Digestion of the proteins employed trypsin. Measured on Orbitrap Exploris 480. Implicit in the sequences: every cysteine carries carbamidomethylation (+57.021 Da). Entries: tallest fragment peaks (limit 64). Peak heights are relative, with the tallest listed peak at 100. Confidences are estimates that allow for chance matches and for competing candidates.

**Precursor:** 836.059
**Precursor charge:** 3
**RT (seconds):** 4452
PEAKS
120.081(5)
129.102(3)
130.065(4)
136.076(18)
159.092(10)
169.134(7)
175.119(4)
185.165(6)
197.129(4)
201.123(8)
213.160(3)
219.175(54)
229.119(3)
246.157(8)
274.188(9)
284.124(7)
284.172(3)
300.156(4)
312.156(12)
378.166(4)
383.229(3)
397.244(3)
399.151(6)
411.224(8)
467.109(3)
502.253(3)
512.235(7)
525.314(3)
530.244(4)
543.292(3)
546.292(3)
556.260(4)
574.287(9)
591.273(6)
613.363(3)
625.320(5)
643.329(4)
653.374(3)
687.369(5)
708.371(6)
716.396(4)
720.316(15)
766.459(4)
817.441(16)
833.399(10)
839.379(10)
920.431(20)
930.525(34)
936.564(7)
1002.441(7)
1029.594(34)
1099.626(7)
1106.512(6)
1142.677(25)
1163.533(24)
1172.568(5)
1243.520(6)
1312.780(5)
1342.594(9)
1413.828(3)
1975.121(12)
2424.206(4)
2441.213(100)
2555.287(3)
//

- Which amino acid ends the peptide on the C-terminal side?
  Arginine, symbol R.

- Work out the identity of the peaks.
  175.119 is y1, 246.157 is y2, 591.273 is y5, 720.316 is y6, 833.399 is y7, 920.431 is y8, 1106.512 is y9, 1163.533 is y10, 229.119 is b2, 512.235 is b5, 839.379 is b8, 201.123 is a2, 284.124 is int. PGE, 556.260 is int. PTELD, 136.076 is Imm-Y, 159.092 is Imm-W

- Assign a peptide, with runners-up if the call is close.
  - DLPGEPTELDYIGWSIEETDAR (99%)

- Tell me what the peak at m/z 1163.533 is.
  The ion y10 accounts for m/z 1163.533: the last 10 residues (GWSIEETDAR), charge 1+.

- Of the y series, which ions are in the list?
  y1, y2, y5, y6, y7, y8, y9 and y10.